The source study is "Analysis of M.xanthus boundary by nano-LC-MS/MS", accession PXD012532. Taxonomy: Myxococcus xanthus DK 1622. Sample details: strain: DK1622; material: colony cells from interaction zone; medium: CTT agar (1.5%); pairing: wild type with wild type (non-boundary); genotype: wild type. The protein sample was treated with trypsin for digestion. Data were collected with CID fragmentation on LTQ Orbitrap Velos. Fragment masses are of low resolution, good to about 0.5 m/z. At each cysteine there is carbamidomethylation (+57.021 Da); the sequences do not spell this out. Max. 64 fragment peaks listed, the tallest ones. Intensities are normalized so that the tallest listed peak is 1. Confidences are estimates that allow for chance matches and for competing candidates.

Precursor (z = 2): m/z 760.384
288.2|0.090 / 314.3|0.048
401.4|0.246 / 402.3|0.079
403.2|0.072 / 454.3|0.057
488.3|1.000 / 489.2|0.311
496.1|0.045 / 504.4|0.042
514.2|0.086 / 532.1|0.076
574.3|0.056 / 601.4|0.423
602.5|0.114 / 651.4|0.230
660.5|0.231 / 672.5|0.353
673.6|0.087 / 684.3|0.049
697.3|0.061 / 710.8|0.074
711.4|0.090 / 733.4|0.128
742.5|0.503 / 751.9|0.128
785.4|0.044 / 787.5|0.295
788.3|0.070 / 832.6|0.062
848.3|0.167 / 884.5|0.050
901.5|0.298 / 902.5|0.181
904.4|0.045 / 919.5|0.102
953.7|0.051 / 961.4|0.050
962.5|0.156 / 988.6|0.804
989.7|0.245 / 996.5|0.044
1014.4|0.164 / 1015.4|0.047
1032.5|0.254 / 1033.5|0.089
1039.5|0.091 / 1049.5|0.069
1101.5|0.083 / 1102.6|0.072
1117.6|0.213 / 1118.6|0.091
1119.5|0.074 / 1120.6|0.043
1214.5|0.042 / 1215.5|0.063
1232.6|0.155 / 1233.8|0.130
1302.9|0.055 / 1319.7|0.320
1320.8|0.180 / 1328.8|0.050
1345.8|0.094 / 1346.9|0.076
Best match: VTSDESNDALSLLR, firm
Modified residues: none
Molecular formula: C62H106N18O26
Matched intensity: 77%
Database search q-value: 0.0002
Source protein: Lipoprotein (MXAN_7000, Q1CWW0)
Protein positions: 283-296
Organism: Myxococcus xanthus
Observed mass: 1518.753 Da
Residues whose order the peaks leave open: S3-D4
Peak identities:
ion	m/z
y3	401.4
y4	488.3
y5	601.4
y6	672.5
y7	787.5
y8	901.5
y9	988.6
y10	1117.6
y12	1319.7
y12(2+)	660.5
y13(2+)	710.8
b4	403.2
b7	733.4
b8	848.3
b9	919.5
b10	1032.5
b13	1345.8
y8-NH3	884.5
y12-H2O(2+)	651.4
b5-H2O	514.2
b10-H2O	1014.4
b11-H2O	1101.5
b13-NH3	1328.8
b3 or y2	288.2
b12 or y11	1232.6
y3 M+1	402.3
y4 M+1	489.2
y5 M+1	602.5
y6 M+1	673.6
y7 M+1	788.3
y8 M+1	902.5
y9 M+1	989.7
b10 M+1	1033.5
b11-H2O M+1	1102.6
y10 M+1	1118.6
y12 M+1	1320.8
b13 M+1	1346.9